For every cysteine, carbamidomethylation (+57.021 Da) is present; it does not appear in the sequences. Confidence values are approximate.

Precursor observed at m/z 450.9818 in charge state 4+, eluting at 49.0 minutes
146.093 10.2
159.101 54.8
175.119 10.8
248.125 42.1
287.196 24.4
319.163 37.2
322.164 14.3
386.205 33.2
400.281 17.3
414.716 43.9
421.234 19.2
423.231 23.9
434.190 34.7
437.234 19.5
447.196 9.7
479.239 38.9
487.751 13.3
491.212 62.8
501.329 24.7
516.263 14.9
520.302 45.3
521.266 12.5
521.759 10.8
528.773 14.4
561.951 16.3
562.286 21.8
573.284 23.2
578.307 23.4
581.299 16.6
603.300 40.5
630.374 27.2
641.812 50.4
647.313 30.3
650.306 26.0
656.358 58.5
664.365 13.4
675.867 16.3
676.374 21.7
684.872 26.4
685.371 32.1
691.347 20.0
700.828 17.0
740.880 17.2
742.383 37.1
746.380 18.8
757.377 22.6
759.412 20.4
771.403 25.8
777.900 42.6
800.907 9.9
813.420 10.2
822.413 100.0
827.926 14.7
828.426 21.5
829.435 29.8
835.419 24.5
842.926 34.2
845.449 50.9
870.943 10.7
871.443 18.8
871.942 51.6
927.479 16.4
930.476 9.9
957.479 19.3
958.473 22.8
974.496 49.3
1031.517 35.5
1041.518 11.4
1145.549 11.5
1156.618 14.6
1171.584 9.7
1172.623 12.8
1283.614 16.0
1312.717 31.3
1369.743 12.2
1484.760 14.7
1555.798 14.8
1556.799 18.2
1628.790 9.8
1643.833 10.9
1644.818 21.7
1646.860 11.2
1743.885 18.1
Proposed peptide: TEADGRVVEGNHVVYR, 0.99
Formula: C76H121N25O26; Monoisotopic mass: 1799.8915 Da; Precursor mass error: +3.7 ppm; Bond coverage: 15 of 15; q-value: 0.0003; Protein: Cytohesin-3 (Cyth3, O08967); Residues: 344-359; Species: Mus musculus
Ions assigned: 159.101 -> z_1, 175.119 -> y_1, 248.125 -> c_2, 319.163 -> c_3, 322.164 -> z_2, 386.205 -> z_6(2+), 414.716 -> z_7(2+), 421.234 -> z_3, 423.231 -> c_8(2+), 434.190 -> c_4, 479.239 -> z_8(2+), 487.751 -> c_9(2+), 491.212 -> c_5, 516.263 -> c_10(2+), 520.302 -> z_4, 528.773 -> z_9(2+), 561.951 -> z_15(3+), 562.286 -> z_15(3+)+i, 573.284 -> c_11(2+), 578.307 -> z_10(2+), 641.812 -> c_12(2+), 647.313 -> c_6, 656.358 -> z_11(2+), 684.872 -> z_12(2+), 685.371 -> z_12(2+)+i, 691.347 -> c_13(2+), 740.880 -> c_14(2+), 742.383 -> z_13(2+), 746.380 -> c_7, 771.403 -> z_6, 777.900 -> z_14(2+), 822.413 -> c_15(2+), 828.426 -> z_7, 829.435 -> z_7+H, 845.449 -> c_8, 957.479 -> z_8, 958.473 -> z_8+H, 974.496 -> c_9, 1031.517 -> c_10, 1145.549 -> c_11, 1156.618 -> z_10+H, 1312.717 -> z_11+H, 1369.743 -> z_12+H, 1484.760 -> z_13+H, 1555.798 -> z_14+H, 1556.799 -> z_14+H+i, 1643.833 -> c_15

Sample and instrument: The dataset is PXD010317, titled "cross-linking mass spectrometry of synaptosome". In terms of species, the sample is from Mus musculus. Digest: trypsin. The measurements used LTQ Orbitrap Elite as the mass spectrometer and ETD for fragmentation.